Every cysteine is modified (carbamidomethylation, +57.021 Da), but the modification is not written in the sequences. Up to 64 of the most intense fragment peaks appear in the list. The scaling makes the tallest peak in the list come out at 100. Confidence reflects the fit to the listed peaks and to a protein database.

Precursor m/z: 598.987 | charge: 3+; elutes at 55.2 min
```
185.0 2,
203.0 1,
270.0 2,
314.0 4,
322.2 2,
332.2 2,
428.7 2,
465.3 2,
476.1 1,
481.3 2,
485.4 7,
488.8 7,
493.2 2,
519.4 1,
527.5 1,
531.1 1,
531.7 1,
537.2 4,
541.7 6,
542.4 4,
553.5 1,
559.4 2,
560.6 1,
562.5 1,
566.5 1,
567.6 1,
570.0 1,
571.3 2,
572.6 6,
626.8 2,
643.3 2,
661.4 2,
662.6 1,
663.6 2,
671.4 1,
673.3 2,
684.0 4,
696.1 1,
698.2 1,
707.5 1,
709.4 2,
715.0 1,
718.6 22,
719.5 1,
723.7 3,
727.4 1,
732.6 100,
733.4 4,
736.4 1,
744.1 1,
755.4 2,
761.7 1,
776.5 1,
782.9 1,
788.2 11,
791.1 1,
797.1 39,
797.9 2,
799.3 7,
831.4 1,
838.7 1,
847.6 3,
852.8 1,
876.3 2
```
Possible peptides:
1) TTEPNGLILFS[+27.9949]HGKPR 80%
2) TTEPNGLILFSHGK[+27.9949]PR 5%
3) other 15%
Measured neutral mass: 1793.939 Da
Fragment assignments for the leading candidate:
ion	m/z
y7++	428.7
y8++	485.4
y9++	541.7
y12++	684.0
y13++	732.6
y13+++	488.8
y14++	797.1
y15++	847.6
y14-H2O++	788.2
b2-H2O	185.0

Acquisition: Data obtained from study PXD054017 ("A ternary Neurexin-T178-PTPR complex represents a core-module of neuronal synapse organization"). The study covers Mus musculus and Rattus norvegicus. The proteins underwent trypsin digestion. The fragments were produced by CID. Expect fragment mass errors of up to 0.5 m/z.